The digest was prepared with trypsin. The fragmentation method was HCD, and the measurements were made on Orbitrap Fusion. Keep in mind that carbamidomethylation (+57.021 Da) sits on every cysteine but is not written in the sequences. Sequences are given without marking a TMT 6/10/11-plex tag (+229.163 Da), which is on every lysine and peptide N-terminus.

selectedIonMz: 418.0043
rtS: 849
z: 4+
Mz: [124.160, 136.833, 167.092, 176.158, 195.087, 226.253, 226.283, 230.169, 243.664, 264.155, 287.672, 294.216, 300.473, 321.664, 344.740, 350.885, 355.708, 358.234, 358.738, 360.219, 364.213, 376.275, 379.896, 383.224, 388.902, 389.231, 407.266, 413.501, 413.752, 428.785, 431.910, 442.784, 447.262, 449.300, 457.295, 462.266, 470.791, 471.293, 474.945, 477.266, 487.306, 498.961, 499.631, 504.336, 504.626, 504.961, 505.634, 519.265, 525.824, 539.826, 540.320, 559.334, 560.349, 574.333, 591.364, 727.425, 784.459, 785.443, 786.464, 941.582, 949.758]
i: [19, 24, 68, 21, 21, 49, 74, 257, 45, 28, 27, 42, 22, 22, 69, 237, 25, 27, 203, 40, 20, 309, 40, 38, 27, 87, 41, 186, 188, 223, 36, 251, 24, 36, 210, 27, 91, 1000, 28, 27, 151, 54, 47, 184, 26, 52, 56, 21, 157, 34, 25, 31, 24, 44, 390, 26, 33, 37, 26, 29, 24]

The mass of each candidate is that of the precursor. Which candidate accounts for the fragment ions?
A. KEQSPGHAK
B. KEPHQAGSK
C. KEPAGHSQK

Which one? C, KEPAGHSQK.

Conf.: 99%
Peak identities: 167.092 internal GH-CO, 195.087 internal GH, 230.169 tag ion, 287.672 y3-NH3++, 294.216 b1++, 355.708 y4-H2O++, 358.738 b2++, 360.219 b6+++, 376.275 y1+, 389.231 b7+++, 407.266 b3++, 413.501 parent-H2O++++, 413.752 parent-NH3++++, 431.910 b8+++, 442.784 b4++, 471.293 b5++, 477.266 y7++, 487.306 y2-NH3+, 504.336 y2+, 539.826 b6++, 574.333 y3-NH3+, 591.364 y3+, 785.443 y5+, 941.582 b5+